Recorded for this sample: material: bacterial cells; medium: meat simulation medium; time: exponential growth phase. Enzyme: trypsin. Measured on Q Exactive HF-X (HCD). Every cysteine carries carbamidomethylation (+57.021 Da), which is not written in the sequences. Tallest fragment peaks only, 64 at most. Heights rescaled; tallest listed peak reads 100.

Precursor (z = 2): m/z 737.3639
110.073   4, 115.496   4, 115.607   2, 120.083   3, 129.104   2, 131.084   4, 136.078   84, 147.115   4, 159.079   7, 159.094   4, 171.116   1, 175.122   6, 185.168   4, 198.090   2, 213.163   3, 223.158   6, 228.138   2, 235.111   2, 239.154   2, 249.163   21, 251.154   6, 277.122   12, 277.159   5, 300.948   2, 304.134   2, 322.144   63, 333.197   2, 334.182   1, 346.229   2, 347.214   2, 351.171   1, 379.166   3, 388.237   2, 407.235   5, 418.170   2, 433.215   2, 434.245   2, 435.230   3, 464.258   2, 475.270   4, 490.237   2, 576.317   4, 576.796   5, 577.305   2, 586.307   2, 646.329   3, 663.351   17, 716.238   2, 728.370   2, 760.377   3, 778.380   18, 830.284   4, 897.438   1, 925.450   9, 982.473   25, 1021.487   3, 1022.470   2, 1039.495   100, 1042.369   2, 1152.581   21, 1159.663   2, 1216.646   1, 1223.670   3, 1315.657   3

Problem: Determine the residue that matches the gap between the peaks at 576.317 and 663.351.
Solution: A residue mass of 87.032, that of serine (S), matches the observed gap of 87.034.

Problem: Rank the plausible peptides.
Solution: SAYIGGFDSTSNVR
Reliability: confident
Not ruled out: nothing close

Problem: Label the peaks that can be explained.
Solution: y1 (175.12), y3 (388.24), y4 (475.27), y5 (576.32), y6 (663.35), y7 (778.38), y8 (925.45), y9 (982.47), y10 (1039.50), y11 (1152.58), y11²⁺ (576.80), y12 (1315.66), b2 (159.08), b3 (322.14), b4 (435.23), y6-NH3 (646.33), y10-H2O (1021.49), y10-NH3 (1022.47), b3-H2O (304.13), a2 (131.08), a4 (407.24), internal IG (171.12), internal IGG (228.14), internal AY (235.11), internal YI-CO (249.16), internal YI (277.16), internal YIG (334.18), immonium F (120.08), immonium Y (136.08)

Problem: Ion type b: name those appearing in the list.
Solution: b2, b3 and b4.

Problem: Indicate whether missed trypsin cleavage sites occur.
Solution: None were missed.